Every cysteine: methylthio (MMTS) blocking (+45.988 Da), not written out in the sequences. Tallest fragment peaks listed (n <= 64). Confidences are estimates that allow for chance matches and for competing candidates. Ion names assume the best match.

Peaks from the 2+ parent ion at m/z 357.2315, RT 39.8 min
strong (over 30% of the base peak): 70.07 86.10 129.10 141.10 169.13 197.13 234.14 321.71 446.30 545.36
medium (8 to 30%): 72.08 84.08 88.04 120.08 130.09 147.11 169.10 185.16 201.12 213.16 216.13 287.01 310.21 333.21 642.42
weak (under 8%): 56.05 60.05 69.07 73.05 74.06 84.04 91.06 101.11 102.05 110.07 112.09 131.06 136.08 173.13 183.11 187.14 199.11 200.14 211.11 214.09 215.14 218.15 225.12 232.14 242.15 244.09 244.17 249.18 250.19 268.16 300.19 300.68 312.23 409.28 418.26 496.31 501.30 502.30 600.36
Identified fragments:
60.05: immonium S
70.07: immonium P
72.08: immonium V
84.08: immonium K-NH3
86.10: immonium L/I
101.11: immonium K
129.10: y1-H2O
130.09: y1-NH3
141.10: a2
147.11: y1
169.10: b2
169.13: PV-CO internal
185.16: VL-CO internal
197.13: PV internal
213.16: VL internal
215.14: y4-NH3^2
216.13: y2-H2O
234.14: y2
268.16: b3
300.19: LVS internal
310.21: PVL internal
312.23: VLV internal
321.71: y6^2
333.21: y3
409.28: PVLV internal
446.30: y4
496.31: PVLVS internal
545.36: y5
642.42: y6
Candidate sequences: {"APVLVSK": "99%"}
Elemental formula: C33H60N8O9
Cleavages seen: 6 of 6
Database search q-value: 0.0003
Stretches of unproven order: none

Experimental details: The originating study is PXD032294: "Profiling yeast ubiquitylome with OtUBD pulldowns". This one is from Saccharomyces cerevisiae. Recorded for this sample: material: whole cell lysate, affinity pulldown eluate; medium: YPD; time: mid-exponential phase. For digestion, trypsin was used. For these measurements the instrument was Q Exactive.